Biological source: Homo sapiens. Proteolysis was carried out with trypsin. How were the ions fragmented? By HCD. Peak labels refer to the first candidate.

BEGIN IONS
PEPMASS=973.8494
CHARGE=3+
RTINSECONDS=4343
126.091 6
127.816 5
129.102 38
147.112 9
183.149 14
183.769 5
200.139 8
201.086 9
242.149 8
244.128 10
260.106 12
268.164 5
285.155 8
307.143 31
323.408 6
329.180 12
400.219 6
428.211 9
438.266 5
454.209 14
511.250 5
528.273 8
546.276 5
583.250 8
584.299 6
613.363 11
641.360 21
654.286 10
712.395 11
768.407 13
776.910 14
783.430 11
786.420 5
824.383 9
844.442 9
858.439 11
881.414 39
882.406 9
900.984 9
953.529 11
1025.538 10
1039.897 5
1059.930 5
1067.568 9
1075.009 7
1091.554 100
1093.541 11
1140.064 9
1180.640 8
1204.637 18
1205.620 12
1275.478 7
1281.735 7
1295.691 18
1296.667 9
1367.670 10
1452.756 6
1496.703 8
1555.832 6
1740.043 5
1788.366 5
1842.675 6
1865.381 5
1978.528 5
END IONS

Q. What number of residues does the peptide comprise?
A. Its length is 26 residues.

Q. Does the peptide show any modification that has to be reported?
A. Yes, acetylation on K9 and carbamidomethylation on C25.

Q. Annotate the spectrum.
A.
  147.11 y1
  307.14 y2
  454.21 y3
  583.25 y4
  654.29 y5
  824.38 y7
  881.41 y8
  1091.55 y10
  546.28 y10^2
  1204.64 y11
  1367.67 y12
  1140.06 y20^2
  200.14 b2
  329.18 b3
  400.22 b4
  528.27 b5
  641.36 b6
  712.40 b7
  783.43 b8
  953.53 b9
  1067.57 b10
  1180.64 b11
  1295.69 b12
  776.91 b14^2
  858.44 b15^2
  129.10 y1-18
  511.25 b5-17
  768.41 b14-17^2
  613.36 a6
  201.09 internal AE
  242.15 internal QI
  244.13 internal DK
  268.16 internal PIG
  285.16 internal K[Acetyl]N
  438.27 internal PIGGL
  126.09 imm K(ac)-17

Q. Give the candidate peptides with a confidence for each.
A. KAEAQIAAK[Acetyl]NLDKEYLPIGGLAEFC[Carbamidomethyl]K (prob. 99%)